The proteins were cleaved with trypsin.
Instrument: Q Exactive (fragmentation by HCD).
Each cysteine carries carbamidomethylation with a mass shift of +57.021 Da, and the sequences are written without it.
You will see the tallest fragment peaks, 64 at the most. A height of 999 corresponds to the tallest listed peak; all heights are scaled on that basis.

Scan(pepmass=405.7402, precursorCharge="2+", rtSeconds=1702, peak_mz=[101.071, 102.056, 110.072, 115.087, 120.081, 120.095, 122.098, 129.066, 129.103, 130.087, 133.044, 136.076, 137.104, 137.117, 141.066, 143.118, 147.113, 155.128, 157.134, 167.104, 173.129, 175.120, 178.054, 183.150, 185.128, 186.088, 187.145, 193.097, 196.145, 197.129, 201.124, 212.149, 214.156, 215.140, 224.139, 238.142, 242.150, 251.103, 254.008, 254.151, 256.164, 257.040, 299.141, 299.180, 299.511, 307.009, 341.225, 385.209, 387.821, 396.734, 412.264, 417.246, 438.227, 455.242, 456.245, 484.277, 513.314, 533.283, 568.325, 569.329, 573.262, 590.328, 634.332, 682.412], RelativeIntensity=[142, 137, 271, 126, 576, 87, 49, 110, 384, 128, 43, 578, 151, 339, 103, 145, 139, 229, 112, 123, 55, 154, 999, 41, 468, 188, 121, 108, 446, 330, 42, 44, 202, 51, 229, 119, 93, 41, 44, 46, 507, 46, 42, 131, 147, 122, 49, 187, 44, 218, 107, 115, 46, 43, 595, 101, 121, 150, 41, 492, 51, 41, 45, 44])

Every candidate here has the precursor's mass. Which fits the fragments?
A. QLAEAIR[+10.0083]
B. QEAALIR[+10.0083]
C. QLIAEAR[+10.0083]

C.

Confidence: firm
Labelled peaks: y1 (185.128), y2 (256.164), y3 (385.209), y4 (456.245), y5 (569.329), y6 (682.412), b2 (242.150), b2-H2O (224.139), a1 (101.071), a2 (214.156), parent-H2O++ (396.734), immonium E (102.056)